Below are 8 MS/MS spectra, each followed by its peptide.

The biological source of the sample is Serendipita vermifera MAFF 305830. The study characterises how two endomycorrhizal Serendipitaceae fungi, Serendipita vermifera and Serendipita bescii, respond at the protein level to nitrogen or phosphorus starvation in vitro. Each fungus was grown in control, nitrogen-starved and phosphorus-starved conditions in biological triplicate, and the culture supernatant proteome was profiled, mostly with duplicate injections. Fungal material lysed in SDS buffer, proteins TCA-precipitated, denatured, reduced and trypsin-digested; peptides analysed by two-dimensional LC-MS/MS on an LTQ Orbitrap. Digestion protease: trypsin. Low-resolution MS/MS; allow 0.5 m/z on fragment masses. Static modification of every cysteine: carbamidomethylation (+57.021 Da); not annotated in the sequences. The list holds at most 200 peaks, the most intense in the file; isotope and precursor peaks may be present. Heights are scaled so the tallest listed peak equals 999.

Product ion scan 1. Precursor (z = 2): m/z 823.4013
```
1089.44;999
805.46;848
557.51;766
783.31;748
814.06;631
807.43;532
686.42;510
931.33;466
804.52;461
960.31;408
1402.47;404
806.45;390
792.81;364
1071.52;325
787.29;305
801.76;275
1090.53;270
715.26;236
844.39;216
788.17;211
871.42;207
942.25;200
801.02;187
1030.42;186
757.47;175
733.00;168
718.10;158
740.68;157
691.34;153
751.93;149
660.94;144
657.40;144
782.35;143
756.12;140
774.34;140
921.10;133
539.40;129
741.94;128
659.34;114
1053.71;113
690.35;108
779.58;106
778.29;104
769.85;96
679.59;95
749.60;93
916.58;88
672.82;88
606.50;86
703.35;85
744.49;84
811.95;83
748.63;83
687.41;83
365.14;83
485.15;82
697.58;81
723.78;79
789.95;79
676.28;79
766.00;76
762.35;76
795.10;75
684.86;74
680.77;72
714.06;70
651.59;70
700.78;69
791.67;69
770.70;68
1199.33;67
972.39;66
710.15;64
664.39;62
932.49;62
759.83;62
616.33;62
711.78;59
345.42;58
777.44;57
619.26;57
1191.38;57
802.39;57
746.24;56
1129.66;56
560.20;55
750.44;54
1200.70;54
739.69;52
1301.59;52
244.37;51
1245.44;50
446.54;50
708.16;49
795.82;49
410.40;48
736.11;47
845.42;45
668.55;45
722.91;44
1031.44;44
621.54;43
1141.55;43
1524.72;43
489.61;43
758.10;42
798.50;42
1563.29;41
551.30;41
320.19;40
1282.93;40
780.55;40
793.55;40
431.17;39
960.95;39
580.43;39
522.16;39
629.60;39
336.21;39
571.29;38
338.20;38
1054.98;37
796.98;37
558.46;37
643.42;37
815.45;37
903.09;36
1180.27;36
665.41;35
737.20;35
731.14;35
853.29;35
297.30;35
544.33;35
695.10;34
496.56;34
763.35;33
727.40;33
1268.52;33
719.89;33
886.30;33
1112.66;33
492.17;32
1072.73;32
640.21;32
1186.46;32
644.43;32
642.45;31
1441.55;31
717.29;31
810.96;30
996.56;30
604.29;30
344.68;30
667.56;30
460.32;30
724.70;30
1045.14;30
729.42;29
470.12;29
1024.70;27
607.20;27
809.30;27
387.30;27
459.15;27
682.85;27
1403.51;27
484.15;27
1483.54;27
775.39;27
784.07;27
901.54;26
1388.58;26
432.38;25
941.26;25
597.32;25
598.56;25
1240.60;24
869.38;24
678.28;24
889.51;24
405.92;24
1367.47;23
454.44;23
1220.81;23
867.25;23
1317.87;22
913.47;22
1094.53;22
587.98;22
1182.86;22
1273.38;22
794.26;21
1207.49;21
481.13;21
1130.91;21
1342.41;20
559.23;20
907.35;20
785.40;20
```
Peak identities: {"557.51": "y5", "558.46": "y5 M+1", "616.33": "b7", "686.42": "y6", "687.41": "y6 M+1", "715.26": "b8", "757.47": "y7", "774.34": "a9", "802.39": "b9", "814.06": "precursor-H2O^2+", "844.39": "y8", "845.42": "y8 M+1", "871.42": "b10-H2O", "931.33": "y9", "932.49": "y9 M+1", "942.25": "b11-H2O", "960.31": "b11", "1030.42": "y10", "1031.44": "y10 M+1", "1071.52": "b12-H2O", "1089.44": "b12", "1090.53": "b12 M+1", "1186.46": "b13", "1388.58": "y14", "1402.47": "b15", "1403.51": "b15 M+1"}
Possible identities:
1) GAESTAVVSSAEPDTPK	99%
Formula: C68H112N18O29
Theoretical neutral mass: 1644.7843 Da
Matched intensity: 34%
Protein: Adenosine kinase (M408DRAFT_27283, A0A0C2X489)
Order taken from the database: G1-E3, S4-V7, D14-T15, P16-K17

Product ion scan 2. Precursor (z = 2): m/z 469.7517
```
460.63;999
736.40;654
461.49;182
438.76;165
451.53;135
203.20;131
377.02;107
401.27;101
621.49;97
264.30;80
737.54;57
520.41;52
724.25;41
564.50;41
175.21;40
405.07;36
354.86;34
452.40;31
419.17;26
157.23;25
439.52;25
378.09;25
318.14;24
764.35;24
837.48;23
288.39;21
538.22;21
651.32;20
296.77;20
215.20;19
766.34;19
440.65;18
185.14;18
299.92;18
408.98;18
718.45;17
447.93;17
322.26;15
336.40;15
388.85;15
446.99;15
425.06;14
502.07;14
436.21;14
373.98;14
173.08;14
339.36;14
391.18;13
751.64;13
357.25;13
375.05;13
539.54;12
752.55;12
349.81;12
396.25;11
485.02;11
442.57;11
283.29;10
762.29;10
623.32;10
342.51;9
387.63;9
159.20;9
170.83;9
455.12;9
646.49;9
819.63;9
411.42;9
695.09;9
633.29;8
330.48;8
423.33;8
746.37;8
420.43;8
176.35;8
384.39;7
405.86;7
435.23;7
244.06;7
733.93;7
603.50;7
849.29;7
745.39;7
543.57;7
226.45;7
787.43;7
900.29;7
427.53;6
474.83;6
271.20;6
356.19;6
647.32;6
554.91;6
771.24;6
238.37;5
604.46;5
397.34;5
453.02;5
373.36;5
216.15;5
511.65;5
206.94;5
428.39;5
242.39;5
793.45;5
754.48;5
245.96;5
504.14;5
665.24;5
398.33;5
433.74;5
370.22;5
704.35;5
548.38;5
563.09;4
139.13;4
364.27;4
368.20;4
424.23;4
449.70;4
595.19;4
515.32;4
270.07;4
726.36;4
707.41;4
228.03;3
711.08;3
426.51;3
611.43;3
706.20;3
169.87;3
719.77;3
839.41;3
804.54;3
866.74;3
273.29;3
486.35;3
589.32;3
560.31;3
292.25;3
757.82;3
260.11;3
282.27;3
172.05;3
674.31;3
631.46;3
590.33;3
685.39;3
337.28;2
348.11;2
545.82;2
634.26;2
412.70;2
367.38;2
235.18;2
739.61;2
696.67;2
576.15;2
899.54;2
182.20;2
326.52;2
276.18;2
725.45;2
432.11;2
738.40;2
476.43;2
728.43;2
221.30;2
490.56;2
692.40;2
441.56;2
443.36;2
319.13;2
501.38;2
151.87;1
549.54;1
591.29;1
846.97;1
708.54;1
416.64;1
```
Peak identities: {"157.23": "y1-H2O", "203.20": "b2", "288.39": "y2", "318.14": "b3", "401.27": "y3", "419.17": "y7^2+", "460.63": "precursor-H2O^2+", "520.41": "b5-H2O", "538.22": "b5", "564.50": "y4", "621.49": "y5", "651.32": "b6", "736.40": "y6", "737.54": "y6 M+1", "764.35": "b7", "837.48": "y7"}
Possible identities:
1) TTDGYIIR	99%
Formula: C41H67N11O14
Theoretical neutral mass: 937.4869 Da
Matched intensity: 55%
Protein: Small ribosomal subunit protein eS1 (RPS1, A0A0C3BPM9)
Order taken from the database: none

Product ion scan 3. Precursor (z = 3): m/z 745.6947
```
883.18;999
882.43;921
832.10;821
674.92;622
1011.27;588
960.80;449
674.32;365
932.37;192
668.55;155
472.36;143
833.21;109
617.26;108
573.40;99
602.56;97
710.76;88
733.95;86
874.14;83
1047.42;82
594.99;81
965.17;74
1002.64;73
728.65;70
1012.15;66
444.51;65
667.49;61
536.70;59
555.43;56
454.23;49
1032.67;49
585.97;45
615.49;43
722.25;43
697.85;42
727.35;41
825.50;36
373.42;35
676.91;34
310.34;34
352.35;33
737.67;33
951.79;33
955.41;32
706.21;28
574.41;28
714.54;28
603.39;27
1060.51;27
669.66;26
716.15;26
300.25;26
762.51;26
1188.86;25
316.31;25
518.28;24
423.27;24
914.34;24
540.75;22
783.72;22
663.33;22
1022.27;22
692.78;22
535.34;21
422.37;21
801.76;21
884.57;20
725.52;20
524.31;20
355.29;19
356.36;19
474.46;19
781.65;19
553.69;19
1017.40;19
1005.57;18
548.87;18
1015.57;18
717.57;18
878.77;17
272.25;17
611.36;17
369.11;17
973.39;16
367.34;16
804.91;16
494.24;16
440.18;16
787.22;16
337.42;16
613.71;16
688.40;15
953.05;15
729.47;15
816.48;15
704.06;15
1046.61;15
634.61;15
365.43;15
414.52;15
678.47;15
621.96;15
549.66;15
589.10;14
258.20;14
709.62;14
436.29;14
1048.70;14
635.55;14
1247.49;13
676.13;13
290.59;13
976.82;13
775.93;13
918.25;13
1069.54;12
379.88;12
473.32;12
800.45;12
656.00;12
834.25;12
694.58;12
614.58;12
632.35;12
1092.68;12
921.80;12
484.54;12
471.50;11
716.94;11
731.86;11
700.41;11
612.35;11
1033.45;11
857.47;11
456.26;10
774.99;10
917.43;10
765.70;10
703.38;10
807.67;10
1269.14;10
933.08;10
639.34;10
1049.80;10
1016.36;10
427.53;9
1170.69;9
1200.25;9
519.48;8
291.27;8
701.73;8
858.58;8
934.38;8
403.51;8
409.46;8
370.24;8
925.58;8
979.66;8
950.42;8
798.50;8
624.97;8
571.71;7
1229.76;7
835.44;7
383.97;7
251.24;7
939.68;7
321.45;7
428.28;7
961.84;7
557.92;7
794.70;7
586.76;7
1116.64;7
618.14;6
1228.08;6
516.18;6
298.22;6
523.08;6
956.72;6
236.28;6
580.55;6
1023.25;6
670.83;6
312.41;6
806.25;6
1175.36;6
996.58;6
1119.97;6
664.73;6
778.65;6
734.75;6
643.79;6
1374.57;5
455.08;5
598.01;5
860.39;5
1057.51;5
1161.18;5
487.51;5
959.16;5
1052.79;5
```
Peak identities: {"316.31": "b3", "373.42": "b4", "454.23": "b5-H2O", "455.08": "b5-H2O M+1", "472.36": "b5", "473.32": "b5 M+1", "518.28": "y4", "519.48": "y4 M+1", "573.40": "b6", "574.41": "b6 M+1", "594.99": "b11^2+", "602.56": "y10^2+", "668.55": "y18-H2O^3+", "674.32": "y18^3+", "783.72": "y13^2+", "832.10": "y14^2+", "882.43": "y15^2+", "932.37": "y16^2+ or y8-H2O", "960.80": "y17^2+", "1011.27": "y18^2+", "1032.67": "b10", "1047.42": "y9", "1060.51": "y19^2+", "1188.86": "b11"}
Possible identities:
1) DVTGVTPNTFRPPYGDIDDR	99%
Formula: C97H147N27O34
Theoretical neutral mass: 2234.0604 Da
Matched intensity: 47%
Protein: chitin deacetylase (M408DRAFT_17837, A0A0C3AGC5)
Order taken from the database: N8-F10, P12-D16, I17-R20

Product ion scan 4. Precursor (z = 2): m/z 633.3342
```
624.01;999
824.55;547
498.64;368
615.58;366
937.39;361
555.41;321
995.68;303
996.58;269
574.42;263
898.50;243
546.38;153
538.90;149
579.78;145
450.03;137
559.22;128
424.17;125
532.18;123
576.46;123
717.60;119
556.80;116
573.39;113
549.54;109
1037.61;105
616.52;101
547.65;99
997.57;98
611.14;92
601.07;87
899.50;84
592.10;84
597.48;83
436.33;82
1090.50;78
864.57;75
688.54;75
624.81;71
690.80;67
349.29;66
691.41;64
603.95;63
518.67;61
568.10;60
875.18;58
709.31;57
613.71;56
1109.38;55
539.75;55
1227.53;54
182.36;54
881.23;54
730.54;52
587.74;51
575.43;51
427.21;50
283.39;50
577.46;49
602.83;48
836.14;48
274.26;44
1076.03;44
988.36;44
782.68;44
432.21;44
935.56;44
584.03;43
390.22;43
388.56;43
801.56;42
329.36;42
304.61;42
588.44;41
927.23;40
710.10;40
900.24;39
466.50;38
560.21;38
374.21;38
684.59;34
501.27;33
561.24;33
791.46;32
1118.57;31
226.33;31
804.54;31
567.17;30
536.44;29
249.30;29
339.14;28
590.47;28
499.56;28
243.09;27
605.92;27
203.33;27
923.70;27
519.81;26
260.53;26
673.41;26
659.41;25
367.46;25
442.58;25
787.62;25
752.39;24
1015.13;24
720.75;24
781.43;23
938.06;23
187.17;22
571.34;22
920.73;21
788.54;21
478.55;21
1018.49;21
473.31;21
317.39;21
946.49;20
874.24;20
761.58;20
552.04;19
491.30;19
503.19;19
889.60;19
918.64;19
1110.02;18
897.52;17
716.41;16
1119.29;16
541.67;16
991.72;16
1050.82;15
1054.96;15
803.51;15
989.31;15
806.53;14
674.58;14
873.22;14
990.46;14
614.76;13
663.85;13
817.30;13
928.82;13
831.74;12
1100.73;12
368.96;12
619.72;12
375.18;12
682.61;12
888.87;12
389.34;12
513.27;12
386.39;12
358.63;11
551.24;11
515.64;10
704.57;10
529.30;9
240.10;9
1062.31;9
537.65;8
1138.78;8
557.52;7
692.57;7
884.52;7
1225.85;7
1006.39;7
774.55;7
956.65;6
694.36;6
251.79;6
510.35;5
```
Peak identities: {"274.26": "y2", "424.17": "b5-H2O", "432.21": "y4", "546.38": "y5", "576.46": "y10^2+", "624.01": "precursor-H2O^2+", "691.41": "y6-H2O", "692.57": "y6-H2O M+1", "709.31": "y6", "824.55": "y7", "937.39": "y8"}
Possible identities:
1) GGTIIDYNGTVR	98%
Formula: C54H88N16O19
Theoretical neutral mass: 1264.6412 Da
Matched intensity: 24%
Protein: UTP--glucose-1-phosphate uridylyltransferase (M408DRAFT_9163, A0A0C3ASZ1)
Order taken from the database: T3-I4, G9-T10, V11-R12

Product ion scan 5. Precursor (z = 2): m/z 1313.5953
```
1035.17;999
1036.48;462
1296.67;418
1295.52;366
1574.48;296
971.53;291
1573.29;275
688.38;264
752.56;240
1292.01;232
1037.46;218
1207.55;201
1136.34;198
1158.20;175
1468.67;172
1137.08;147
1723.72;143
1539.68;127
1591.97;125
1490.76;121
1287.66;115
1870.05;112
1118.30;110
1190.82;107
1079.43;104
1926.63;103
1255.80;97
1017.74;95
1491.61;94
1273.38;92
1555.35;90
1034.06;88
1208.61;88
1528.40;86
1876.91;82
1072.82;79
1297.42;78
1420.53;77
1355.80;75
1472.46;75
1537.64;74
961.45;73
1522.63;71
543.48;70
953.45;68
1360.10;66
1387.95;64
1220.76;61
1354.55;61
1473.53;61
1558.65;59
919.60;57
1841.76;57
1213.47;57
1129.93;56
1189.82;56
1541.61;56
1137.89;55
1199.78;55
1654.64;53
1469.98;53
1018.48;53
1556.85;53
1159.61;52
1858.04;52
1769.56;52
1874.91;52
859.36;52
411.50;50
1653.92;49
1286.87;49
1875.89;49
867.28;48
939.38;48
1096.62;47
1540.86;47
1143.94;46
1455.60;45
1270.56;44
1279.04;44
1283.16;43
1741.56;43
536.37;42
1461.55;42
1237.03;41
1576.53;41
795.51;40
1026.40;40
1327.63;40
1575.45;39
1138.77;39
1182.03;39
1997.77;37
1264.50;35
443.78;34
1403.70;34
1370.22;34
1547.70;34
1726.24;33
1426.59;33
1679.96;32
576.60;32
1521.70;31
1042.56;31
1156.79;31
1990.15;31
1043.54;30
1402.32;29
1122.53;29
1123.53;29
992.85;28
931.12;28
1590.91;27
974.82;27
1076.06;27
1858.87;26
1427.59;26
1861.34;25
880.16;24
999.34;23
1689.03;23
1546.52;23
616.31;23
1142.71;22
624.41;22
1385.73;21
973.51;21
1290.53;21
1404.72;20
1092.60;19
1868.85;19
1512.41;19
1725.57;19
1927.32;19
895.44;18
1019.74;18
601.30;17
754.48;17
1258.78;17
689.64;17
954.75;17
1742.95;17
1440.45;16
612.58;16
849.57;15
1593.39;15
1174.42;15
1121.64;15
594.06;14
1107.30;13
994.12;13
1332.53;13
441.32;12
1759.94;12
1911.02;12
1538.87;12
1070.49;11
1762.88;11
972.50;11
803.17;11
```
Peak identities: {"543.48": "b5", "752.56": "y7", "859.36": "b9", "867.28": "y8", "973.51": "b10", "1018.48": "y10-NH3", "1035.17": "y10", "1136.34": "y11", "1207.55": "y12", "1208.61": "y12 M+1", "1354.55": "y13", "1468.67": "y14", "1490.76": "b15", "1491.61": "b15 M+1", "1521.70": "y15-H2O", "1522.63": "y15-NH3", "1539.68": "y15", "1540.86": "y15 M+1", "1591.97": "b16", "1874.91": "b19", "1875.89": "b19 M+1"}
Possible identities:
1) ISVQDASGTNNANFATPADGTSGQM[Oxidation]R	90%
Formula: C105H168N34O43S
Theoretical neutral mass: 2625.1725 Da
Matched intensity: 25%
Protein: Extracellular metalloproteinase (M408DRAFT_93800, A0A0C3BBV4)
Order taken from the database: I1-D5, A6-T9, P17-A18, G20-R26

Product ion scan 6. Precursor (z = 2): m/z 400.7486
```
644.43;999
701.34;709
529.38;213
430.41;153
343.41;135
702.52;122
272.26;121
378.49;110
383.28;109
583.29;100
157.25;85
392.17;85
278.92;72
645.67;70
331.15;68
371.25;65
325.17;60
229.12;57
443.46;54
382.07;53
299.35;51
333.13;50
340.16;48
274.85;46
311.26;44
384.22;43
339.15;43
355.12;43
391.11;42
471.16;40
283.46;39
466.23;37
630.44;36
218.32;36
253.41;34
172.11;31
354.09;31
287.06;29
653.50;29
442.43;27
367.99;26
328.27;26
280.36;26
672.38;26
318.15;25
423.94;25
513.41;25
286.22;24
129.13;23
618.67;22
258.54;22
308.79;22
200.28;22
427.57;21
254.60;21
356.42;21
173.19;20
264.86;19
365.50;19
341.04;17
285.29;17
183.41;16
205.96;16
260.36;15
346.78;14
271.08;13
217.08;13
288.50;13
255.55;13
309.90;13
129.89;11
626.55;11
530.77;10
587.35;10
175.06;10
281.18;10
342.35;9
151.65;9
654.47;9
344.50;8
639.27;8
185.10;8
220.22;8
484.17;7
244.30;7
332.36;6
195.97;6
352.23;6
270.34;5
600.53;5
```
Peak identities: {"157.25": "b2", "218.32": "y2", "272.26": "b3", "331.15": "y3", "371.25": "b4", "430.41": "y4", "529.38": "y5", "583.29": "b6", "644.43": "y6", "701.34": "y7", "702.52": "y7 M+1"}
Possible identities:
1) VGDVVLAK	99%
Formula: C36H65N9O11
Theoretical neutral mass: 799.4804 Da
Matched intensity: 54%
Protein: PWWP domain-containing protein (M408DRAFT_255634, A0A0C3BI95)
Order taken from the database: A7-K8

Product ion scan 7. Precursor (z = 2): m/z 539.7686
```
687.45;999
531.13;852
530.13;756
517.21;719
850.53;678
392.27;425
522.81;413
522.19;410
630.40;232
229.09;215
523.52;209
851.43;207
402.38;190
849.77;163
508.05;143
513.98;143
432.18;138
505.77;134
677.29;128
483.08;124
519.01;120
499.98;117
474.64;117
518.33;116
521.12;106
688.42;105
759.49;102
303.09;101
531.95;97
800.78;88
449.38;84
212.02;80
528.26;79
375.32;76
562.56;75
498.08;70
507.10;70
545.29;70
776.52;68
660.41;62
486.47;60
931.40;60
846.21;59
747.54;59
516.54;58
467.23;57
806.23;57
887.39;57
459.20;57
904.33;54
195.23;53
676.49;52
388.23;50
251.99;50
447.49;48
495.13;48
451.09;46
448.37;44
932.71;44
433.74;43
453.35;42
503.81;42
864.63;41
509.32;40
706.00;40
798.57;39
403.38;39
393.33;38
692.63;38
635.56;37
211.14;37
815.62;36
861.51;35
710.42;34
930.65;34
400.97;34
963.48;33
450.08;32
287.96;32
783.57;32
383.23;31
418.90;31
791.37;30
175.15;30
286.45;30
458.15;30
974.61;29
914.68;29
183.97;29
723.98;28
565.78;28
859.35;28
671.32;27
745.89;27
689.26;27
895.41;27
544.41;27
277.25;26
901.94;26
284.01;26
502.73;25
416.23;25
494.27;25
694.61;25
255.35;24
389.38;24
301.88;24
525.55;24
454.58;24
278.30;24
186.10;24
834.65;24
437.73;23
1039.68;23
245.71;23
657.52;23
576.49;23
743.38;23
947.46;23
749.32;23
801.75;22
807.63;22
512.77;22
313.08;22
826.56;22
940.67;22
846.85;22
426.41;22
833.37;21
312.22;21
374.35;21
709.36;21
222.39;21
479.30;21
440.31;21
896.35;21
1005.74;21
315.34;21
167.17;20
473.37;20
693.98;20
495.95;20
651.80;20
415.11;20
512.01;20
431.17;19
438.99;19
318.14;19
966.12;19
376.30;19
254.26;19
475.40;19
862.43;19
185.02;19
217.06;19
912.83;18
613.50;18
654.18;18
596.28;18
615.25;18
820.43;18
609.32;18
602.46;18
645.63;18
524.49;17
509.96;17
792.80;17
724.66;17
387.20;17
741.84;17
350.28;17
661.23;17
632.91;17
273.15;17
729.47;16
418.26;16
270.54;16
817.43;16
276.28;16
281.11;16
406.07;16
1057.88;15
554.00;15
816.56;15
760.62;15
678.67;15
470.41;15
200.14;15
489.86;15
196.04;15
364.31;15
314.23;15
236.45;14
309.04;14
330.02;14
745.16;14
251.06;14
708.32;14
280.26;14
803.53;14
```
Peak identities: {"175.15": "y1", "211.14": "b2-H2O", "229.09": "b2", "303.09": "y2", "392.27": "b3", "393.33": "b3 M+1", "402.38": "y3", "403.38": "y3 M+1", "432.18": "b4-NH3", "483.08": "y8^2+", "517.21": "y4", "518.33": "y4 M+1", "531.13": "precursor-H2O^2+", "545.29": "b5-NH3", "630.40": "y5", "677.29": "b6", "687.45": "y6", "688.42": "y6 M+1", "850.53": "y7", "851.43": "y7 M+1", "887.39": "b8-NH3"}
Possible identities:
1) NNYGLDVQR	99%
Formula: C45H71N15O16
Theoretical neutral mass: 1077.5203 Da
Matched intensity: 41%
Protein: LD-carboxypeptidase (M408DRAFT_331364, A0A0C2WFT0)
Order taken from the database: none

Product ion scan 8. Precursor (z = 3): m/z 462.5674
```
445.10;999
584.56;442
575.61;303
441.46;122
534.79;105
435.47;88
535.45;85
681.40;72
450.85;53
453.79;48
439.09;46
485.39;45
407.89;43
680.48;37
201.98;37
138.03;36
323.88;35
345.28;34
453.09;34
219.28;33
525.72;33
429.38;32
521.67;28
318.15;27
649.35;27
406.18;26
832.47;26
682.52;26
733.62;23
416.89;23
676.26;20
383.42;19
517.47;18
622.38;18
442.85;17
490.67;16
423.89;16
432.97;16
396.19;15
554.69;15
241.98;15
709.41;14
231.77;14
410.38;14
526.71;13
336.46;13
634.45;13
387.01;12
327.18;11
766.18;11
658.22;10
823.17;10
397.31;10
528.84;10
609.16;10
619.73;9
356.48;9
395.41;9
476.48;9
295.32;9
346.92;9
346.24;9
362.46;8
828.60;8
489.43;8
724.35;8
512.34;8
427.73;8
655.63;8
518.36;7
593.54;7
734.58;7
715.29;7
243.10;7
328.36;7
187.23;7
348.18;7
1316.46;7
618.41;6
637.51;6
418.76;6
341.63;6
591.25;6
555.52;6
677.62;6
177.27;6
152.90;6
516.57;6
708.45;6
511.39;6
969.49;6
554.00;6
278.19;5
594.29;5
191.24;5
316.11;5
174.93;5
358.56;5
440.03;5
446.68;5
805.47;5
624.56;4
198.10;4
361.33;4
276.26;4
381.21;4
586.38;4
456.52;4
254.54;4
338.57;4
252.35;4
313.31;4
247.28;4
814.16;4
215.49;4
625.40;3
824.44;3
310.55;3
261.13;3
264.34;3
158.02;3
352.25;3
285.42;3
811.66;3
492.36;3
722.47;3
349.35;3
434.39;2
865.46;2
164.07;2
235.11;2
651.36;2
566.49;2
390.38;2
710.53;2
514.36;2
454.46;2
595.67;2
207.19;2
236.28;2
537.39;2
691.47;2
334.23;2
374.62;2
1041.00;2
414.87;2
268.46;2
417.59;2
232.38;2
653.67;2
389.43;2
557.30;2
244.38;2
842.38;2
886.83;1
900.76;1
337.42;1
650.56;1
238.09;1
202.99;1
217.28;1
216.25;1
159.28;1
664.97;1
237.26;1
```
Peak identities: {"219.28": "b2", "345.28": "y3", "406.18": "b8^2+", "407.89": "y8-H2O^2+", "416.89": "y8^2+", "439.09": "y12^3+", "485.39": "y9^2+", "521.67": "b10^2+", "534.79": "y10^2+", "575.61": "y5", "584.56": "y11^2+", "733.62": "y7", "734.58": "y7 M+1", "832.47": "y8"}
Possible identities:
1) AM[Oxidation]VVHVGTDDLGR	99%
Formula: C57H96N18O20S
Theoretical neutral mass: 1384.6769 Da
Matched intensity: 31%
Protein: Superoxide dismutase [Cu-Zn] (M408DRAFT_15679, A0A0C3BF15)
Order taken from the database: G7-T8, L11-R13